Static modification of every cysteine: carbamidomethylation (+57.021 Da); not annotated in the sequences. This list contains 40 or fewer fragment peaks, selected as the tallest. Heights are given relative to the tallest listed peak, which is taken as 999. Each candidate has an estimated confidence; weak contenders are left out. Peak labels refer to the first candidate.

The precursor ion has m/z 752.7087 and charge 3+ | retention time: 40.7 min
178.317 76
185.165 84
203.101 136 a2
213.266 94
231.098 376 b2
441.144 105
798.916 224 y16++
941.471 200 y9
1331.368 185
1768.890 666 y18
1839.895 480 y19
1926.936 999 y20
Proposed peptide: TEVSAGDGDGVITIGHGDTVTVR
How sure: good
Share of listed intensity explained: 85%; Backbone bonds with an ion: 6 of 22; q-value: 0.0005; Neutral mass: 2255.104 Da; Order taken from the database: T1-E2, G6-D7, G8-I14, G15-R23

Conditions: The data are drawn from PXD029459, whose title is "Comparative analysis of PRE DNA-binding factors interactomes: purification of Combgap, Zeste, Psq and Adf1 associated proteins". Source species: Drosophila melanogaster. Recorded for this sample: strain: S2 cells; material: nuclear extract; extract: immunoprecipitation eluate. The peptides come from proteins digested with trypsin. The data come from Orbitrap Fusion Lumos.